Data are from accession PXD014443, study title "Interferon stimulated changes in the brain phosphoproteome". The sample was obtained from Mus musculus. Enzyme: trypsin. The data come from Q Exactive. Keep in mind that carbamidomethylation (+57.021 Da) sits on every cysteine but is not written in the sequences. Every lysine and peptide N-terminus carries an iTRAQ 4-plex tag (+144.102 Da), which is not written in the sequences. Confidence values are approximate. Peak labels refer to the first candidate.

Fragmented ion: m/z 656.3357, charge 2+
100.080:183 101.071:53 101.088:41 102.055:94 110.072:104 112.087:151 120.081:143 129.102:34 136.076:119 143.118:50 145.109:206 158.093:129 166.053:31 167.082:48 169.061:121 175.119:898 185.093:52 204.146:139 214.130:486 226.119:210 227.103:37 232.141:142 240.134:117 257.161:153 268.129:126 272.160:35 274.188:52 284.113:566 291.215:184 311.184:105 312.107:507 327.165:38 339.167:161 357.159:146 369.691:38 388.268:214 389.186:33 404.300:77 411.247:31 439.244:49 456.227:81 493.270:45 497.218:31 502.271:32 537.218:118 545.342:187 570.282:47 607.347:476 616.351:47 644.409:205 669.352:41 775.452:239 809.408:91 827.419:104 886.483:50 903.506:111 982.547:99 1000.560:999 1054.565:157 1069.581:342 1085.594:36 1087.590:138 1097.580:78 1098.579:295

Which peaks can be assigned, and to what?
{"y1 +R": 175.119, "y2 +V": 274.188, "y5 +SAI": 545.342, "y6 +V": 644.409, "y7 +M": 775.452, "y8 +Q": 903.506, "y9 +P": 1000.560, "b1 +S[+79.9663]": 312.107, "b3 +PQ": 537.218, "y1-NH3": 158.093, "y2-NH3": 257.161, "y8-NH3": 886.483, "y9-H2O": 982.547, "b2-H3PO4": 311.184, "b3-H3PO4": 439.244, "b4-H3PO4": 570.282, "b5-H3PO4": 669.352, "b7-H3PO4": 827.419, "a1": 284.113, "parent-H3PO4++": 607.347, "internal PQ": 226.119, "internal SAI": 272.160, "internal PQM": 357.159, "internal MVSA": 389.186, "internal PQMV": 456.227, "Imm-Q": 101.071, "Imm-R-NH3": 112.087, "tag ion": 145.109}

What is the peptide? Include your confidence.
1) S[+79.9663]PQMVSAIVR (confidence 99%)

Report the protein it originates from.
Catenin beta-1 (Ctnnb1, Q02248), residues 191 to 200.

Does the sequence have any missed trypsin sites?
It has none.